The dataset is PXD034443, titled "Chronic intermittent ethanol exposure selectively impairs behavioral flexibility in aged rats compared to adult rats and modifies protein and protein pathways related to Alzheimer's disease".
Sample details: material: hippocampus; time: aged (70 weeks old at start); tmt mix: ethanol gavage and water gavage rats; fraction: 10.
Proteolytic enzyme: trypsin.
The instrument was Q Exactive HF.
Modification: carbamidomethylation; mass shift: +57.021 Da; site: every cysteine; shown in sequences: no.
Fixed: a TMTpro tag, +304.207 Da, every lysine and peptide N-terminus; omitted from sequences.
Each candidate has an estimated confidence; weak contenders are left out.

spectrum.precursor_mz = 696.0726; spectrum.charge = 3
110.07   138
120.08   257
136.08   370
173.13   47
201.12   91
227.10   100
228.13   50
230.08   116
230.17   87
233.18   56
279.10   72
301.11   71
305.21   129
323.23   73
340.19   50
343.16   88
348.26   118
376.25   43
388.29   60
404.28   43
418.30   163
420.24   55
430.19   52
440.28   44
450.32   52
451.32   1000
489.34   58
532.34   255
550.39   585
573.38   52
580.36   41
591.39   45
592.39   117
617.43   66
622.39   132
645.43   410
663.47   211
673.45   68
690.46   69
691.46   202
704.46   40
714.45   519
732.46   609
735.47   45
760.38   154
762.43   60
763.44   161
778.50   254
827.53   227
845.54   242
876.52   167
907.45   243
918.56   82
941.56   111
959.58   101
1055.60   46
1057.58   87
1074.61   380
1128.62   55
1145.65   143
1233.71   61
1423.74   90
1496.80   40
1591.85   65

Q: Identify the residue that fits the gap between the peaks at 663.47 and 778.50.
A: With a residue mass of 115.03, aspartate (D) matches the gap of 115.03.

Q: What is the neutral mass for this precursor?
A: It is 2085.196 Da, since (m/z − 1.00728) × 3 gives that value.

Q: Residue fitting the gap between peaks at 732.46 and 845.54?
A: Observed difference: 113.08. Matching residue: leucine or isoleucine (L/I). Residue mass: 113.08.

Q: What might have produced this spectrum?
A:
- LNLSLNDAYDLVK	0.99

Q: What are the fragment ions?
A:
ion	m/z
y1	451.32
y2	550.39
y3	663.47
y4	778.50
y5	941.56
b1	418.30
b2	532.34
b3	645.43
b4	732.46
b5	845.54
b6	959.58
b7	1074.61
b8	1145.65
b10	1423.74
b4-H2O	714.45
b5-H2O	827.53
b7-NH3	1057.58
b8-NH3	1128.62
a3	617.43
a4	704.46
LS-CO internal	173.13
LS internal	201.12
NL internal	228.13
ND internal	230.08
YD internal	279.10
NDA internal	301.11
LND internal	343.16
SLND internal	430.19
immonium Y	136.08
whole tag	305.21

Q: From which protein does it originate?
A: Dual specificity protein phosphatase (Dusp9, A0A0G2JYH3), residues 339 to 351 (other genes whose proteins hold it: 1).

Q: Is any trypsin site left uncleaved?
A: The peptide contains none.